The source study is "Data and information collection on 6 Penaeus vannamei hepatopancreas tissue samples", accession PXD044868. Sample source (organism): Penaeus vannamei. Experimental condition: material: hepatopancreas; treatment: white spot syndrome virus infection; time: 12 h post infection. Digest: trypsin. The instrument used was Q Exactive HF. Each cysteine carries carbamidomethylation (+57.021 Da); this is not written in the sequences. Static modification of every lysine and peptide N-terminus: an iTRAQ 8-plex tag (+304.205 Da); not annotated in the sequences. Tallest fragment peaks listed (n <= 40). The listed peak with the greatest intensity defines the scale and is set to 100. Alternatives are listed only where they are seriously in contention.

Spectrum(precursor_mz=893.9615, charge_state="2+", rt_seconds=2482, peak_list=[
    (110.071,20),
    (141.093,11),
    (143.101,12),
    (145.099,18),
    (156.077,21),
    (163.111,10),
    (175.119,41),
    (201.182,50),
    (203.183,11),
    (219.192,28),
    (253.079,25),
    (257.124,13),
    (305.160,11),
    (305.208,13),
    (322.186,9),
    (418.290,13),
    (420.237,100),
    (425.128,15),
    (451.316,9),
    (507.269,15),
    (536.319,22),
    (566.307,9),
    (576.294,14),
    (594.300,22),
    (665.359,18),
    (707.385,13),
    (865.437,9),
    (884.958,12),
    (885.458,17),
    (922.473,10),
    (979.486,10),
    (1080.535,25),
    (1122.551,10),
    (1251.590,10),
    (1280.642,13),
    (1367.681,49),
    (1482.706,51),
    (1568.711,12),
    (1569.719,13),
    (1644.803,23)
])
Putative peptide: DSSITNAEELTFR (confidence 99%)
PTMs: only the fixed ones
Chemical formula: C69[13C]7H123N20[15N]O28
Explained intensity: 54%
Cleavages seen: 10 of 12
Observed mass: 1785.908 Da
Residues the ladder does not order: A7-E8, L10-T11
Annotation: y1 = 175.119 | y2-NH3 = 305.160 | y2 = 322.186 | b1 = 420.237 | b2 = 507.269 | y4 = 536.319 | a3 = 566.307 | b3-H2O = 576.294 | b3 = 594.300 | y5 = 665.359 | b4 = 707.385 | y7 = 865.437 | precursor-H2O^2+ = 884.958 | precursor-H2O^2+ isotope = 885.458 | b6 = 922.473 | y8 = 979.486 | y9 = 1080.535 | b8 = 1122.551 | b9 = 1251.590 | y11 = 1280.642 | y12 = 1367.681